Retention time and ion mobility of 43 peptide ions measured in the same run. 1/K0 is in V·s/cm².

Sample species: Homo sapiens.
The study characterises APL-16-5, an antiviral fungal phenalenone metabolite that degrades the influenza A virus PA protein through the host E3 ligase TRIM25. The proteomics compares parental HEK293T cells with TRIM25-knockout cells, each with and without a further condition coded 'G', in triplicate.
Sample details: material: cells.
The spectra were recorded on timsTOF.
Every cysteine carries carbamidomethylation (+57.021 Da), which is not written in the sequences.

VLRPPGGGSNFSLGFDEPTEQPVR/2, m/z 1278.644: 54.4 min, 1/K0 1.321
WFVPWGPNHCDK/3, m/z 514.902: 54.7 min, 1/K0 0.813
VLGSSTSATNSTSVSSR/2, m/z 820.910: 13.2 min, 1/K0 1.052
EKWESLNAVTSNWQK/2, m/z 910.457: 46.1 min, 1/K0 1.132
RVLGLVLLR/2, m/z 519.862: 51.7 min, 1/K0 0.910
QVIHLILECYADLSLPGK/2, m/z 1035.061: 77.2 min, 1/K0 1.244
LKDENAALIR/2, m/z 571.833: 16.4 min, 1/K0 0.927
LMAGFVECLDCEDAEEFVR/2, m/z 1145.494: 74.9 min, 1/K0 1.251
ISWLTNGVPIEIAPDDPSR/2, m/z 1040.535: 78.1 min, 1/K0 1.202
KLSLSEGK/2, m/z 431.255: 9.4 min, 1/K0 0.813
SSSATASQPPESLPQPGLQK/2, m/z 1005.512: 32.8 min, 1/K0 1.165
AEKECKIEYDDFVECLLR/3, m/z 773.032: 65.5 min, 1/K0 0.932
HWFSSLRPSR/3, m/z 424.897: 25.3 min, 1/K0 0.791
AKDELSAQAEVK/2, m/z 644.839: 11.3 min, 1/K0 0.961
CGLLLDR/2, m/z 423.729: 33.4 min, 1/K0 0.788
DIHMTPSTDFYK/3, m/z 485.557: 38.6 min, 1/K0 0.781
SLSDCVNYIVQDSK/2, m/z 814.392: 50.0 min, 1/K0 1.067
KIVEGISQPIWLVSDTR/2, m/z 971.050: 61.1 min, 1/K0 1.190
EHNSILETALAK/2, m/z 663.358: 36.2 min, 1/K0 0.970
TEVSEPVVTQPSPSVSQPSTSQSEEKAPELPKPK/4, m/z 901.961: 35.4 min, 1/K0 1.102
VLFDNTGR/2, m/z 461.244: 25.5 min, 1/K0 0.815
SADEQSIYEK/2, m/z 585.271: 12.3 min, 1/K0 0.902
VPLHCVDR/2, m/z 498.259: 9.5 min, 1/K0 0.837
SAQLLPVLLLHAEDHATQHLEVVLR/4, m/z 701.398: 77.5 min, 1/K0 0.989
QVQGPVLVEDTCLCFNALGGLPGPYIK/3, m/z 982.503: 84.3 min, 1/K0 1.070
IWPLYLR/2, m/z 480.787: 64.5 min, 1/K0 0.882
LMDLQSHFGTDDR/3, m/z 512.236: 36.7 min, 1/K0 0.785
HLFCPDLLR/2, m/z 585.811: 46.0 min, 1/K0 0.925
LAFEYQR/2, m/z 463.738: 29.8 min, 1/K0 0.820
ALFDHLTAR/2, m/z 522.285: 35.7 min, 1/K0 0.884
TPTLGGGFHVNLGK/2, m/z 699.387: 43.7 min, 1/K0 1.037
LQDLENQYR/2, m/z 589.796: 21.0 min, 1/K0 0.897
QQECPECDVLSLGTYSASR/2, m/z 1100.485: 52.8 min, 1/K0 1.209
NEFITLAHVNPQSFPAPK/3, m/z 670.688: 58.4 min, 1/K0 0.930
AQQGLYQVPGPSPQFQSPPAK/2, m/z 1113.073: 46.7 min, 1/K0 1.237
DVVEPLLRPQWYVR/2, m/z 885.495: 65.8 min, 1/K0 1.135
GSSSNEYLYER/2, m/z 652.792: 20.4 min, 1/K0 0.937
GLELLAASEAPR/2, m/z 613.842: 49.2 min, 1/K0 0.992
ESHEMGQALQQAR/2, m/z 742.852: 12.7 min, 1/K0 0.999
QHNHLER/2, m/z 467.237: 0.5 min, 1/K0 0.807
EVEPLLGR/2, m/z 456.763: 32.1 min, 1/K0 0.796
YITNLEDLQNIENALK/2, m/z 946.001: 78.4 min, 1/K0 1.160
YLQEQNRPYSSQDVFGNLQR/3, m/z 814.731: 42.5 min, 1/K0 0.940